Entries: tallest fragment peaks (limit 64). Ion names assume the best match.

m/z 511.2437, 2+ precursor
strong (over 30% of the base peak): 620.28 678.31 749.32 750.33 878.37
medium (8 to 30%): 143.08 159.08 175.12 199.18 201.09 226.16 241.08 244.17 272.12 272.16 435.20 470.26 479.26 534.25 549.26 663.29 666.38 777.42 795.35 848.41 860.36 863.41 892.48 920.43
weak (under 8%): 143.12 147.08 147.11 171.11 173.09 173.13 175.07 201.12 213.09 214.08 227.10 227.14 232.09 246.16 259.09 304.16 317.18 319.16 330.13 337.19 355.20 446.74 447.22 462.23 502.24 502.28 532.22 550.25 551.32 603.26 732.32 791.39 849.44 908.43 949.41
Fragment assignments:
147.11 → y1
319.16 → y3
447.22 → y5
534.25 → y6
663.29 → y7
750.33 → y8
863.41 → y9
920.43 → y10
159.08 → b2
272.16 → b3
732.32 → y8-H2O
244.17 → a3
502.24 → p-H2O++
Best candidate: TGLSESGAGDK
Estimated confidence: 0.99
Formula: C40H68N12O19 | Calculated mass: 1020.4724 Da | Explained intensity: 31% | Cleavages seen: 8 of 10 | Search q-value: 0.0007 | Source protein: PWWP domain-containing DNA repair factor 3A (Pwwp3a, Q6DID5) | Location: 182-192
Probably mixed in: AAEEANMER/2 at m/z 510.72, with b2 143.08, y1 175.12, b3 272.12, y2 304.16, y3 435.20, y5 620.28, y6 749.32, y7 878.37, y8 949.41

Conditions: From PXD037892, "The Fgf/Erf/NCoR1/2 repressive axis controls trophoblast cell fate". Organism: Mus musculus. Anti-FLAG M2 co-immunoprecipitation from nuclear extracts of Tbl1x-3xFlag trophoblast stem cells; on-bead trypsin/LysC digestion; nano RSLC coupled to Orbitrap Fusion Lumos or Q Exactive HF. Sample conditions: strain: TSGFP trophoblast stem cell line; material: trophoblast stem cells; genotype: Tbl1x-3xFlag overexpression; treatment: PD0325901; dose: 3 µM; extract: anti-FLAG co-immunoprecipitation of nuclear extract, on-bead digest; method: Orbitrap Fusion Lumos. Proteolysis: trypsin. Fragment ions were generated by HCD.